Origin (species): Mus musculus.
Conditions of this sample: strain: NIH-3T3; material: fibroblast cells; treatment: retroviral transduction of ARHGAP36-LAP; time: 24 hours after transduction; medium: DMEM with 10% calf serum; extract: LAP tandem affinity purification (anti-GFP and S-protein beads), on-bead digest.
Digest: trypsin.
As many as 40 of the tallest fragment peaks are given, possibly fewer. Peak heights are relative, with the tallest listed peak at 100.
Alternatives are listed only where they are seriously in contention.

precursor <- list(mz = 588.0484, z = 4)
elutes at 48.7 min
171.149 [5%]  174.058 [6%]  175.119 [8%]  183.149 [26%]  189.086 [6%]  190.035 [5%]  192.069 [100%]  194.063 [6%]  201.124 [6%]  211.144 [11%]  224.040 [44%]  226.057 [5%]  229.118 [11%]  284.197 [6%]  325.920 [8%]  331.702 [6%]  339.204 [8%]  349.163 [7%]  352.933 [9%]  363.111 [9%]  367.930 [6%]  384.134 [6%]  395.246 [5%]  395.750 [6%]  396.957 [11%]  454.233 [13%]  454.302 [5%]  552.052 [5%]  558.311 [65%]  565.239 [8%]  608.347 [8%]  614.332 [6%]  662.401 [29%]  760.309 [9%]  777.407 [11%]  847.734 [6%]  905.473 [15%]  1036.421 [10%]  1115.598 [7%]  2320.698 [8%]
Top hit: GSKADEDGFEVVPIQDPVKYR
Est. probability: 90%
Modifications: none
Chemical formula: C104H161N27O35
Calculated mass: 2348.1648 Da
Mass error: -0.1 ppm
Backbone bonds with an ion: 6 of 20
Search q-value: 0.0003
From protein: pre-rRNA 2'-O-ribose RNA methyltransferase FTSJ3 (Ftsj3, Q9DBE9)
Neutral mass: 2348.164 Da
Annotation:
171.149 [5%][?]  174.058 [6%][?]  175.119 [8%][y1]  183.149 [26%][?]  189.086 [6%][?]  190.035 [5%][?]  192.069 [100%][?]  194.063 [6%][?]  201.124 [6%][?]  211.144 [11%][?]  224.040 [44%][?]  226.057 [5%][?]  229.118 [11%][?]  284.197 [6%][?]  325.920 [8%][?]  331.702 [6%][y5^2]  339.204 [8%][int(PIQ)]  349.163 [7%][?]  352.933 [9%][?]  363.111 [9%][?]  367.930 [6%][?]  384.134 [6%][?]  395.246 [5%][?]  395.750 [6%][?]  396.957 [11%][?]  454.233 [13%][?]  454.302 [5%][?]  552.052 [5%][?]  558.311 [65%][y9^2]  565.239 [8%][?]  608.347 [8%][?]  614.332 [6%][?]  662.401 [29%][y5]  760.309 [9%][b8]  777.407 [11%][?]  847.734 [6%][?]  905.473 [15%][y7]  1036.421 [10%][b10]  1115.598 [7%][?]  2320.698 [8%][?]